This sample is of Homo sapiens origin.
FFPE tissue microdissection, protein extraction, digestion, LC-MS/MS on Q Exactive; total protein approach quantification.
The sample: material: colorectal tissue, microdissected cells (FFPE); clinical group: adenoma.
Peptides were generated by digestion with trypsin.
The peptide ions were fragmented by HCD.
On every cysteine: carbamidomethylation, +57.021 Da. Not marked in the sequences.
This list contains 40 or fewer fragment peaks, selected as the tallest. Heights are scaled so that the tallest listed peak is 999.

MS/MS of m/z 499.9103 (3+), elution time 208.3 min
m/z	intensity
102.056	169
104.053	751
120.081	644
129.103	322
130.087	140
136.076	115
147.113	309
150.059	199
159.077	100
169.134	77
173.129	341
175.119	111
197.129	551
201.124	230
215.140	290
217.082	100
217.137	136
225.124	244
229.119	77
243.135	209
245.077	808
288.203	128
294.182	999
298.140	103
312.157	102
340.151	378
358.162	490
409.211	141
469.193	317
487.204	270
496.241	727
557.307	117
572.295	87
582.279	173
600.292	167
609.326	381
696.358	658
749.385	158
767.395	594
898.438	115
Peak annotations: y1 147.113 | y2 294.182 | y3 409.211 | y4 496.241 | y5 609.326 | y6 696.358 | y7 767.395 | y8 898.438 | b2 243.135 | b3 358.162 | b4 487.204 | b5 600.292 | y1-H2O 129.103 | y1-NH3 130.087 | y7-H2O 749.385 | b2-H2O 225.124 | b3-H2O 340.151 | b4-H2O 469.193 | b5-H2O 582.279 | a1 102.056 | a2 215.140 | a5 572.295 | internal-AS 159.077 | internal-SL-CO 173.129 | internal-SL 201.124 | internal-DE-CO 217.082 | internal-LD 229.119 | internal-DE 245.077 | M immonium 104.053 | F immonium 120.081
Candidate: ELDELMASLSDFK [very strong]
Mods: none
Error: +1.5 ppm
Share of listed intensity explained: 86%
Protein match: Paxillin (PXN, P49023)
Residues: 265-277
Order taken from the database: E1-L2